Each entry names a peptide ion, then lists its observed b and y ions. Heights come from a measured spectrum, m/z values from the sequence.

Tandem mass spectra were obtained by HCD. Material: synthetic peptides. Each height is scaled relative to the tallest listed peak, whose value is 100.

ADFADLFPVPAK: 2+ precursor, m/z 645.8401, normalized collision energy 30
315.2027 / 100 <y3>
334.1397 / 46 <b3>
511.3239 / 39 <y5>
658.3923 / 27 <y6>
886.5033 / 25 <y8>
957.5404 / 16 <y9>
771.4763 / 11 <y7>
187.0713 / 9 <b2>
520.2038 / 8 <b5>
147.1128 / 7 <y1>
633.2878 / 6 <b6>
405.1768 / 5 <b4>
218.1499 / 5 <y2>
1104.6088 / 4 <y10>
414.2711 / 3 <y4>
780.3563 / 3 <b7>
1219.6357 / 1 <y11>
552.8080 / 1 <y10(2+)>
877.4091 / 1 <b8>
976.4775 / 1 <b9>
329.6998 / 1 <y6(2+)>

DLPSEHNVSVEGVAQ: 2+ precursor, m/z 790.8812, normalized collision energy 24
218.1135 / 100 <y2>
147.0764 / 55 <y1>
632.7938 / 40 <b12(2+)>
1363.6488 / 33 <b13>
682.3281 / 27 <b13(2+)>
676.8257 / 23 <y13(2+)>
892.4159 / 22 <b8>
503.2460 / 20 <y5>
1264.5804 / 18 <b12>
1207.5590 / 18 <b11>
717.8466 / 16 <b14(2+)>
1078.5164 / 15 <b10>
1434.6859 / 15 <b14>
374.2034 / 10 <y4>
979.4479 / 9 <b9>
604.2831 / 6 <b11(2+)>
689.3464 / 6 <y7>
793.3475 / 4 <b7>
229.1183 / 4 <b2>
317.1819 / 4 <y3>
539.7618 / 3 <b10(2+)>
1352.6440 / 3 <y13>

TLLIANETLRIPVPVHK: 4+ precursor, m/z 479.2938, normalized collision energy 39
215.1390 / 100 <b2>
284.1717 / 78 <y2>
480.2929 / 78 <y4>
147.1128 / 38 <y1>
328.2231 / 37 <b3>
737.4304 / 12 <y13(2+)>
580.3691 / 8 <y10(2+)>
676.4141 / 8 <y6>
441.3072 / 7 <b4>
529.8453 / 6 <y9(2+)>
644.8904 / 5 <y11(2+)>
383.2401 / 5 <y3>
240.6501 / 5 <y4(2+)>
701.9119 / 5 <y12(2+)>
1125.6626 / 4 <b10>
793.9725 / 4 <y14(2+)>

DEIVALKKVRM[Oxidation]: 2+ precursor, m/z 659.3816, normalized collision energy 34
245.0768 / 100 <b2>
358.1609 / 72 <b3>
861.5339 / 47 <y7>
677.4127 / 29 <y5>
480.8048 / 28 <y8(2+)>
549.3177 / 27 <y4>
457.2293 / 25 <b4>
960.6023 / 25 <y8>
790.4968 / 25 <y6>
537.3468 / 20 <y9(2+)>
431.2706 / 19 <y7(2+)>
528.2664 / 19 <b5>
576.8586 / 10 <b10(2+)>
421.2228 / 10 <y3>
601.8681 / 7 <y10(2+)>
395.7520 / 6 <y6(2+)>
322.1544 / 5 <y2>
166.0532 / 5 <y1>
339.2100 / 3 <y5(2+)>
1073.6864 / 3 <y9>
641.3505 / 3 <b6>
996.6088 / 3 <b9>

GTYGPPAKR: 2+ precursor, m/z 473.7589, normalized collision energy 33
625.3780 / 100 <y6>
568.3566 / 68 <y5>
788.4413 / 40 <y7>
394.7243 / 39 <y7(2+)>
471.3038 / 38 <y4>
284.6819 / 38 <y5(2+)>
313.1927 / 26 <y6(2+)>
175.1190 / 14 <y1>
159.0764 / 8 <b2>
445.2481 / 7 <y8(2+)>
379.1612 / 4 <b4>
236.1555 / 3 <y4(2+)>

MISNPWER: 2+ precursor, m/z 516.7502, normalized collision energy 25
788.3686 / 100 <y6>
587.2936 / 25 <y4>
245.1318 / 24 <b2>
901.4526 / 12 <y7>
701.3365 / 10 <y5>
332.1638 / 4 <b3>
175.1190 / 3 <y1>
294.1505 / 3 <y4(2+)>
451.2299 / 2 <y7(2+)>
446.2068 / 2 <b4>
490.2408 / 1 <y3>
304.1616 / 1 <y2>
351.1719 / 1 <y5(2+)>

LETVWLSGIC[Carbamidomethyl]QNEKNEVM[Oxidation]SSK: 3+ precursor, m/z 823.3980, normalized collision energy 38
243.1339 / 100 <b2>
344.1816 / 42 <b3>
321.1768 / 27 <y3>
234.1448 / 20 <y2>
468.2122 / 18 <y4>
147.1128 / 16 <y1>
810.3662 / 9 <y7>
567.2807 / 7 <y5>
938.4612 / 6 <y8>
696.3232 / 6 <y6>
629.3293 / 5 <b5>
1181.5466 / 4 <y10>
443.2500 / 4 <b4>
735.3216 / 3 <y12(2+)>
863.8904 / 3 <y15(2+)>
1013.4720 / 3 <y17(2+)>
820.3743 / 3 <y14(2+)>
1067.5038 / 3 <y9>
1469.6359 / 2 <y12>
1309.6052 / 2 <y11>
742.4134 / 2 <b6>
920.4324 / 2 <y16(2+)>

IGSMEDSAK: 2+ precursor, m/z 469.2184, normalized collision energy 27
824.3455 / 100 <y8>
767.3240 / 39 <y7>
171.1128 / 20 <b2>
549.2515 / 13 <y5>
680.2920 / 11 <y6>
305.1819 / 6 <y3>
258.1448 / 5 <b3>
420.2089 / 5 <y4>
384.1656 / 3 <y7(2+)>
147.1128 / 2 <y1>
218.1499 / 1 <y2>
340.6496 / 1 <y6(2+)>
633.2549 / 1 <b6>
389.1853 / 1 <b4>

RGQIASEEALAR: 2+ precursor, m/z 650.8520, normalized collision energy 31
175.1190 / 100 <y1>
430.2773 / 60 <y4>
871.4268 / 54 <b8>
942.4639 / 48 <b9>
1126.5851 / 46 <b11>
1144.5957 / 42 <y11>
559.3198 / 37 <y5>
742.3842 / 31 <b7>
1055.5480 / 31 <b10>
471.7356 / 26 <b9(2+)>
436.2170 / 24 <b8(2+)>
846.4316 / 17 <y8>
775.3945 / 14 <y7>
246.1561 / 10 <y2>
526.3096 / 9 <b5>
1087.5742 / 8 <y10>
528.2776 / 7 <b10(2+)>
959.5156 / 6 <y9>
455.2725 / 6 <b4>
214.1299 / 5 <b2>
613.3416 / 5 <b6>

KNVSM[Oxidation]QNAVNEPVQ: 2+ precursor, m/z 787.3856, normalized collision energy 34
343.1976 / 100 <y3>
147.0764 / 80 <y1>
988.4880 / 27 <b9>
246.1448 / 27 <y2>
1231.5736 / 21 <b11>
889.4196 / 20 <b8>
616.2904 / 17 <b11(2+)>
445.2134 / 17 <b8(2+)>
472.2402 / 8 <y4>
342.2136 / 8 <b3>
818.3825 / 8 <b7>
1102.5310 / 8 <b10>
1232.5576 / 7 <y11>
704.3396 / 6 <b6>
576.2810 / 5 <b5>
409.6949 / 5 <b7(2+)>
551.7691 / 3 <b10(2+)>
429.2456 / 3 <b4>
494.7477 / 3 <b9(2+)>
243.1452 / 3 <b2>
664.8168 / 2 <b12(2+)>
586.2831 / 2 <y5>
1427.6947 / 1 <b13>